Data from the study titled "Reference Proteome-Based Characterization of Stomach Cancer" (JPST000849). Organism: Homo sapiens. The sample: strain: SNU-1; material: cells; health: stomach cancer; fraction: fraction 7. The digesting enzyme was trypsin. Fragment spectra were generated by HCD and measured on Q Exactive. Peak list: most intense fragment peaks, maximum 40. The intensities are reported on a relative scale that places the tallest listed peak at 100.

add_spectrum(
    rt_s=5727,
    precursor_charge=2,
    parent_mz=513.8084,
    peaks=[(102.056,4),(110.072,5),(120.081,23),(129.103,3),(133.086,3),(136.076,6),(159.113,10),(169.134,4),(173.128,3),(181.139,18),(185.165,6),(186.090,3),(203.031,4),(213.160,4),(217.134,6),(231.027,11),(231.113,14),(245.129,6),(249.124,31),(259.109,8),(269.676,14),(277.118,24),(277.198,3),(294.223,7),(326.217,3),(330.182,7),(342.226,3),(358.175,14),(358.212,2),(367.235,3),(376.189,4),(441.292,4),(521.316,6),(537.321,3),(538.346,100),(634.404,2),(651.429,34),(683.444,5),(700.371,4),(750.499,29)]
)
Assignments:
a1: 102.056
immonium F: 120.081
y1: 181.139
int(VL-CO): 185.165
int(VL): 213.160
int(PF-CO): 217.134
int(PF): 245.129
a2: 249.124
b2-H2O: 259.109
y4++: 269.676
b2: 277.118
y2-NH3: 277.198
y2: 294.223
y5++: 326.217
b3-H2O: 358.175
int(LPF): 358.212
y6-NH3++: 367.235
b3: 376.189
y3: 441.292
y4-NH3: 521.316
y4: 538.346
y5-NH3: 634.404
y5: 651.429
y6: 750.499
Proposed peptides:
- EFVLPFLR[Label:13C(6)] | 0.99
PTMs: a heavy SILAC label on R8; Explained intensity: 80%; Cleavages seen: 6 of 7; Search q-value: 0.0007; Protein's organism: Homo sapiens; Observed mass: 1025.602 Da; Residues whose order the peaks leave open: E1-F2